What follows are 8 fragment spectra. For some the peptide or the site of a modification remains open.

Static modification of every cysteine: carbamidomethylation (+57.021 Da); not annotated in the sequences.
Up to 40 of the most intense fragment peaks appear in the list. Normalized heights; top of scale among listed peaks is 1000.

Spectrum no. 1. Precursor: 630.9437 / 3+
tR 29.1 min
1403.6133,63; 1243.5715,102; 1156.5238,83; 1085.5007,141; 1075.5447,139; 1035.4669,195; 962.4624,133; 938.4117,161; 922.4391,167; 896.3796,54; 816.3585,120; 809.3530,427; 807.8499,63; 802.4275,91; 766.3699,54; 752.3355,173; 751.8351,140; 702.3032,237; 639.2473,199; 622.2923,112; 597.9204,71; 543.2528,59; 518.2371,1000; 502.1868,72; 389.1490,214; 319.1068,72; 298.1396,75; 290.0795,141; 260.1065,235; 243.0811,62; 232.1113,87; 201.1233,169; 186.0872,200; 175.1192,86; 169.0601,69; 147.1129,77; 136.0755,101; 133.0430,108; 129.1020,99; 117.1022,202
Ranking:
1. VCEVCSAYLGLHDN(-17.03)DR | 0.70
Neutral mass: 1889.809 Da
Assignments: 133.0430 [immonium C(cam)]; 136.0755 [immonium Y]; 175.1192 [y1]; 232.1113 [a2]; 260.1065 [b2]; 290.0795 [internal CE]; 319.1068 [internal CSA]; 389.1490 [b3]; 502.1868 [y4]; 543.2528 [y9^2+]; 597.9204 [y15^3+]; 622.2923 [y11^2+]; 639.2473 [y5]; 702.3032 [y12^2+]; 751.8351 [y13^2+]; 752.3355 [y6]; 807.8499 [y14-17^2+]; 809.3530 [y7]; 816.3585 [y14^2+]; 896.3796 [y15^2+]; 922.4391 [y8]; 1085.5007 [y9]; 1243.5715 [y11]; 1403.6133 [y12]

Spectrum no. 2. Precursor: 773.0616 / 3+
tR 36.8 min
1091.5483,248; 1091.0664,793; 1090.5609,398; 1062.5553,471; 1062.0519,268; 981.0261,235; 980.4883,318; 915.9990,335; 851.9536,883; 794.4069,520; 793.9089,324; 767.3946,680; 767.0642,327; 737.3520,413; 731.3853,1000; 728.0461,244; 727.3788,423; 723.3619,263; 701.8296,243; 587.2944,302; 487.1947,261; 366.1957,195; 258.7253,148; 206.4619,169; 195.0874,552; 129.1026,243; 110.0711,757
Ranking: unidentified
Neutral mass: 2316.163 Da

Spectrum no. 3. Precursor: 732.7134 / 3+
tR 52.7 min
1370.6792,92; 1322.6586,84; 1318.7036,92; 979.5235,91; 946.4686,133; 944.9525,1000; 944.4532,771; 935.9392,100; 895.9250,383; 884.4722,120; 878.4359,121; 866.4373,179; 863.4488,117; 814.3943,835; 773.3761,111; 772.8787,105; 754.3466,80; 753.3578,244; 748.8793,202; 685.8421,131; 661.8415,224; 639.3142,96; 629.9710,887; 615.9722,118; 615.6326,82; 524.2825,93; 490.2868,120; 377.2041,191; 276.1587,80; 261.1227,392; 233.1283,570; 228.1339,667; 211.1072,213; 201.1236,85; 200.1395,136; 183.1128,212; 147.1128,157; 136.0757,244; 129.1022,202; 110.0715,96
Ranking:
1. GKDPTEHIPEIILNN(+0.98)FTTR | 0.85
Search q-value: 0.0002
Neutral mass: 2195.118 Da
Assignments: 110.0715 [immonium H]; 524.2825 [y4]; 639.3142 [y5]; 753.3578 [y6]; 866.4373 [y7]; 878.4359 [b8]; 979.5235 [y8]; 1318.7036 [y11]

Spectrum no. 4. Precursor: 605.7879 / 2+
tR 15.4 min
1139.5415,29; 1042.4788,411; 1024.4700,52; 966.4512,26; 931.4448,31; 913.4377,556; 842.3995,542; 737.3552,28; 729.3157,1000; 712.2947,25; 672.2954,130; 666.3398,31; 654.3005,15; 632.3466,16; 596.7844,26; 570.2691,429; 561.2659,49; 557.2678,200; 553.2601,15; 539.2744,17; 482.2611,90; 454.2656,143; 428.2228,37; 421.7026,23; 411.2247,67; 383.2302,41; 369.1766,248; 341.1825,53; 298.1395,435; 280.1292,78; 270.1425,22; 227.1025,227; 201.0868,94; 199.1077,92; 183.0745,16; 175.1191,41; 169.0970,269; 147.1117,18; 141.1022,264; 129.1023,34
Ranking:
1. APEALGDED(-18.01)GVR | 0.75
2. APEALGDE(-18.01)DGVR | 0.10
The peaks do not settle the modification site.
Neutral mass: 1209.561 Da
Assignments for the leading candidate: 141.1022 [a2]; 169.0970 [b2]; 175.1191 [y1]; 183.0745 [internal EA-18]; 199.1077 [internal PE-28]; 201.0868 [internal EA]; 227.1025 [internal PE]; 270.1425 [a3]; 280.1292 [b3-18]; 298.1395 [b3]; 341.1825 [a4]; 369.1766 [b4]; 411.2247 [internal PEAL]; 421.7026 [y8^2+]; 428.2228 [y4]; 454.2656 [a5]; 482.2611 [b5]; 557.2678 [y5]; 561.2659 [y11-18^2+]; 570.2691 [y11^2+]; 596.7844 [prec-18^2+]; 672.2954 [y6]; 712.2947 [y7-17]; 729.3157 [y7]; 842.3995 [y8]; 913.4377 [y9]; 1024.4700 [y10-18]; 1042.4788 [y10]; 1139.5415 [y11]

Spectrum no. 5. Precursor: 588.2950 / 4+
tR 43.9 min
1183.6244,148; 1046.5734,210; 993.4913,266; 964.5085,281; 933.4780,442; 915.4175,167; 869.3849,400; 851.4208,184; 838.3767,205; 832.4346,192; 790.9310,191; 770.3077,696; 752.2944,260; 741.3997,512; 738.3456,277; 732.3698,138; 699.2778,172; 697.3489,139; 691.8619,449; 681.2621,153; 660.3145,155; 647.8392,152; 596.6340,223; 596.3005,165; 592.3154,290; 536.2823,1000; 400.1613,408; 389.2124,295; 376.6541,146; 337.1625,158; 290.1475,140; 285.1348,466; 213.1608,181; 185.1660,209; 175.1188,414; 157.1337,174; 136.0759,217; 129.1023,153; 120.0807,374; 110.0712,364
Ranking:
1. FHDPDSAVVAQHLTNT(-18.01)VFVDR | 0.80
2. FHDPDSAVVAQHLT(-18.01)NTVFVDR | 0.10
The peaks do not settle the modification site.
Neutral mass: 2349.151 Da
Assignments for the leading candidate: 110.0712 [immonium H]; 120.0807 [immonium F]; 175.1188 [y1]; 285.1348 [b2]; 290.1475 [y2]; 337.1625 [internal AQH]; 376.6541 [b7-18^2+]; 389.2124 [y3]; 400.1613 [b3]; 536.2823 [y4]; 592.3154 [y10^2+]; 681.2621 [b6-18]; 691.8619 [y12^2+]; 699.2778 [b6]; 741.3997 [y13^2+]; 752.2944 [b7-18]; 770.3077 [b7]; 790.9310 [y14^2+]; 832.4346 [y7]; 869.3849 [b8]; 933.4780 [y8]; 1046.5734 [y9]; 1183.6244 [y10]

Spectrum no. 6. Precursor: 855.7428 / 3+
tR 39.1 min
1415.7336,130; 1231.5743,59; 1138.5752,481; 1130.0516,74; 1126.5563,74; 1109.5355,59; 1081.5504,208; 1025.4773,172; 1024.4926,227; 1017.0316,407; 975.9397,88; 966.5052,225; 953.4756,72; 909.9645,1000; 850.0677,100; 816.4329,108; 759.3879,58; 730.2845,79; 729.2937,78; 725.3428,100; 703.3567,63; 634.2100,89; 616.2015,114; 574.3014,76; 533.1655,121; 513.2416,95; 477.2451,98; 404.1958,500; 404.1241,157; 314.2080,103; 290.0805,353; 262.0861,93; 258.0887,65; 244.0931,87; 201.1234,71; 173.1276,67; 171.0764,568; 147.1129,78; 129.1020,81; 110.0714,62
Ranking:
1. (+43.01)-DMNETLPGERPDTIHLEGLPCK | 0.75
Neutral mass: 2564.207 Da
Assignments: 110.0714 [immonium H]; 129.1020 [y1-18]; 147.1129 [y1]; 244.0931 [internal NE]; 258.0887 [internal PC]; 262.0861 [a2]; 290.0805 [b2]; 404.1241 [b3]; 404.1958 [y3]; 477.2451 [y8^2+]; 533.1655 [b4]; 574.3014 [y5]; 616.2015 [b5-18]; 634.2100 [b5]; 729.2937 [b6-18]; 759.3879 [y13-18^2+]; 816.4329 [y7]; 850.0677 [prec-17^3+]; 909.9645 [y16^2+]; 953.4756 [y8]; 966.5052 [y17^2+]; 1017.0316 [y18^2+]; 1081.5504 [y19^2+]; 1130.0516 [b20^2+]; 1138.5752 [y20^2+]

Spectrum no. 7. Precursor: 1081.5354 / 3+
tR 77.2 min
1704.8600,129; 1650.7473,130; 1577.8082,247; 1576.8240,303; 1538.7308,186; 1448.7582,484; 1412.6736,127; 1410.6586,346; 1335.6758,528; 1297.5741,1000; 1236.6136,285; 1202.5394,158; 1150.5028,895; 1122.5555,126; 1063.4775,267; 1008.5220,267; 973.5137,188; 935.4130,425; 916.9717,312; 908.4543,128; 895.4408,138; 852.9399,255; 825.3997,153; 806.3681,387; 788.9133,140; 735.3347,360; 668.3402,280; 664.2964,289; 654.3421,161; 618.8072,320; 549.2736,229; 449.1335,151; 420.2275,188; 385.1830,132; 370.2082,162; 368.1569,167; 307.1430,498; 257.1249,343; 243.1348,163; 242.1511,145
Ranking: no reliable match
Neutral mass: 3241.584 Da

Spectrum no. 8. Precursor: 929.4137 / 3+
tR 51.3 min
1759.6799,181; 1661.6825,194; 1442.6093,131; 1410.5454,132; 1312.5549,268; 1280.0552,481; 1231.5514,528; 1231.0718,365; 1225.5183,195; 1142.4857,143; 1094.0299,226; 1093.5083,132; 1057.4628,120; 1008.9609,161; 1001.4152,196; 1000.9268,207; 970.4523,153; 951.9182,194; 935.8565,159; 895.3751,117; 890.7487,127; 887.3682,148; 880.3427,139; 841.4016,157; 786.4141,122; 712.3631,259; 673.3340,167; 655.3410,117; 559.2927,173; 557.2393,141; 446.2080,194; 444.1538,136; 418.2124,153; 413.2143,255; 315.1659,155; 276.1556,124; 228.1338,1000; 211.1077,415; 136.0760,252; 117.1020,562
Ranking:
1. VQSGMGLILQGYESGS(+79.97)EEEGEIHEK | 0.85
2. VQSGMGLILQGYES(+79.97)GSEEEGEIHEK | 0.15
The peaks do not settle the modification site.
Neutral mass: 2785.219 Da
Assignments for the leading candidate: 136.0760 [immonium Y]; 211.1077 [b2-17]; 228.1338 [b2]; 276.1556 [y2]; 315.1659 [b3]; 413.2143 [y3]; 655.3410 [y5]; 673.3340 [b7]; 712.3631 [y6]; 786.4141 [b8]; 841.4016 [y7]; 880.3427 [y15^2+]; 895.3751 [y16-98^2+]; 935.8565 [y16-17^2+]; 951.9182 [y17-98^2+]; 970.4523 [y8]; 1000.9268 [y17^2+]; 1057.4628 [y18^2+]; 1093.5083 [y20-98^2+]; 1142.4857 [y20^2+]; 1225.5183 [y11-98]; 1231.0718 [y23-98^2+]; 1280.0552 [y23^2+]; 1312.5549 [y12-98]; 1410.5454 [y12]; 1661.6825 [y15-98]; 1759.6799 [y15]

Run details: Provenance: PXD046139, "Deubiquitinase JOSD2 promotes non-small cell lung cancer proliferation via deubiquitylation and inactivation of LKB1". Sample source (organism): Homo sapiens. Sample details: material: cell lysate affinity pull-down. Proteins were cut into peptides with trypsin. Instrument: Q Exactive Plus, HCD.